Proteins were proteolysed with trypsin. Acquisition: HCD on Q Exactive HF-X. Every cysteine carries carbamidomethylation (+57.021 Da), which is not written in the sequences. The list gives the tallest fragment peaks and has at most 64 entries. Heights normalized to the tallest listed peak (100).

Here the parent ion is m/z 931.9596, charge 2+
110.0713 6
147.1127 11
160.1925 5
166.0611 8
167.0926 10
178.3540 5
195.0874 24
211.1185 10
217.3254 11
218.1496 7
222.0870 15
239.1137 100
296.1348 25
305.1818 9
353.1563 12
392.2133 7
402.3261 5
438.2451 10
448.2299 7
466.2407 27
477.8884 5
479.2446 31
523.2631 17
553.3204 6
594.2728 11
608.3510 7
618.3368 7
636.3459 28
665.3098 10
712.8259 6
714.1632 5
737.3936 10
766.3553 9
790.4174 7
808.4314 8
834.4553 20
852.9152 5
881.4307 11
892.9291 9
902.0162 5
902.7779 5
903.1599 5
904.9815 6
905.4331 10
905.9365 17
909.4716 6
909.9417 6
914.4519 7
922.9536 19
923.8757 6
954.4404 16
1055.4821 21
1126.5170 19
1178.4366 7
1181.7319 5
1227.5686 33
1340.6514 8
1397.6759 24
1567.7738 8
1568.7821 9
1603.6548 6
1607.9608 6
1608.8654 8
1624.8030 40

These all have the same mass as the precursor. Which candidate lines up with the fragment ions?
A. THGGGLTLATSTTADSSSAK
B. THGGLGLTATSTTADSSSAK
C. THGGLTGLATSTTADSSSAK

Answer: B
Tally of matched b and y ions: 22 for A, 26 for B and 22 for C.

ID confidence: 0.99
Peak labels:
* 147.1127 = y1+ +K
* 218.1496 = y2+ +A
* 305.1818 = y3+ +S
* 392.2133 = y4+ +S
* 479.2446 = y5+ +S
* 594.2728 = y6+ +D
* 665.3098 = y7+ +A
* 766.3553 = y8+ +T
* 954.4404 = y10+ +ST
* 1055.4821 = y11+ +T
* 1126.5170 = y12+ +A
* 1227.5686 = y13+ +T
* 1340.6514 = y14+ +L
* 1397.6759 = y15+ +G
* 1567.7738 = y17+ +GL
* 1624.8030 = y18+ +G
* 881.4307 = y19++ +H
* 239.1137 = b2+ +TH
* 296.1348 = b3+ +G
* 353.1563 = b4+ +G
* 466.2407 = b5+ +L
* 523.2631 = b6+ +G
* 636.3459 = b7+ +L
* 737.3936 = b8+ +T
* 808.4314 = b9+ +A
* 909.4716 = b10+ +T
* 448.2299 = b5-H2O+
* 618.3368 = b7-H2O+
* 790.4174 = b9-H2O+
* 211.1185 = a2+
* 438.2451 = a5+
* 608.3510 = a7+
* 922.9536 = p-H2O++
* 167.0926 = int(HG-CO)
* 195.0874 = int(HG)
* 110.0713 = immonium H
* 1568.7821 = y17+ isotope